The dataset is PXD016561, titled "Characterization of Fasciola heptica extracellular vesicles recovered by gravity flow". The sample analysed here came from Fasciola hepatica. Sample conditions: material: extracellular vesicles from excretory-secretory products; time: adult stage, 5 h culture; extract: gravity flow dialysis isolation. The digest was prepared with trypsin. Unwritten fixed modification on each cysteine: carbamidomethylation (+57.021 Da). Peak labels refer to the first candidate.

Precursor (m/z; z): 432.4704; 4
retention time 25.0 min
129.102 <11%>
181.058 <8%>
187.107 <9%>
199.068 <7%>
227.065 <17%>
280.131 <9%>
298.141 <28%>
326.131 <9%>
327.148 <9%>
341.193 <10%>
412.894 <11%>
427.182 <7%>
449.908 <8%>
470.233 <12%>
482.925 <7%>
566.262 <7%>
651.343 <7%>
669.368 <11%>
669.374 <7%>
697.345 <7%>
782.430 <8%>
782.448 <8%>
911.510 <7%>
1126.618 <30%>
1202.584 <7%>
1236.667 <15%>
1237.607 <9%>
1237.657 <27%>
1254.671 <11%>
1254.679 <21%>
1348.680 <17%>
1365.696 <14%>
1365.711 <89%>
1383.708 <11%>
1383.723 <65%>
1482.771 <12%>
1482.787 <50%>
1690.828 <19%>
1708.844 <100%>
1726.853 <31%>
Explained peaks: y3 +HGK = 341.193 | y4 +E = 470.233 | y6 +AK = 669.368 | y7 +L = 782.448 | y10 +SKE = 1126.618 | y11 +Q = 1254.679 | y12 +E = 1383.723 | y13 +V = 1482.787 | y1-H2O = 129.102 | y2-NH3 = 187.107 | y11-H2O = 1236.667 | y11-NH3 = 1237.657 | y12-H2O = 1365.711 | b2-H2O = 227.065 | b3-H2O = 326.131 | p = 1726.853
Sequences that fit:
1. EDVEQSKELAKEHGK [99%]
Theoretical neutral mass: 1725.8533 Da
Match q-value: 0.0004
Measured neutral mass: 1725.852 Da